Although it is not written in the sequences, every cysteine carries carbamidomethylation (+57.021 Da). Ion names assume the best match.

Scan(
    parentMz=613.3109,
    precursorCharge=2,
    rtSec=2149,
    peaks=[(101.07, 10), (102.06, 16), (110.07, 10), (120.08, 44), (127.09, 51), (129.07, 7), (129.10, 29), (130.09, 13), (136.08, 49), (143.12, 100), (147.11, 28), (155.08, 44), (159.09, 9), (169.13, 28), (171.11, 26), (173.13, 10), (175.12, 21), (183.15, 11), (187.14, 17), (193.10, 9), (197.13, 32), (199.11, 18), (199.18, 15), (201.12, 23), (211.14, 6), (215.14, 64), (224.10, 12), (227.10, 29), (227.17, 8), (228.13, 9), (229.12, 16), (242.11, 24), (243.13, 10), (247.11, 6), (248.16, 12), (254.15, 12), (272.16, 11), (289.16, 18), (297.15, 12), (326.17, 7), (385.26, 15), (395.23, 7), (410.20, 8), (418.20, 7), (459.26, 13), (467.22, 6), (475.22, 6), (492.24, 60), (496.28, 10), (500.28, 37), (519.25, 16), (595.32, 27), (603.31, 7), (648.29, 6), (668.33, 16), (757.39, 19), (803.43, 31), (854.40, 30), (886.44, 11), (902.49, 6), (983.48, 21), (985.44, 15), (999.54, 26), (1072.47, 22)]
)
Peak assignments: {"a1": 102.06, "F immonium": 120.08, "y1-H2O": 129.10, "y1-NH3": 130.09, "Y immonium": 136.08, "y1": 147.11, "a2": 215.14, "b2": 243.13, "y8^2": 492.24, "y4": 496.28, "y6": 757.39, "y7": 886.44, "y8": 983.48}
Call: EIPEFNVSYK (very high)
Chemical formula: C57H84N12O18
Theoretical neutral mass: 1224.6027 Da
Precursor mass error: +3.7 ppm
Cleavages seen: 5 of 9
Neutral mass: 1224.607 Da

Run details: The sample originates from Arabidopsis thaliana. The sample: material: anthers; time: flower stage 12-15; genotype: QQS overexpression (35S:QQS-GFP); extract: anti-GFP immunoprecipitation. The peptides result from digestion with trypsin. Acquired on LTQ with HCD.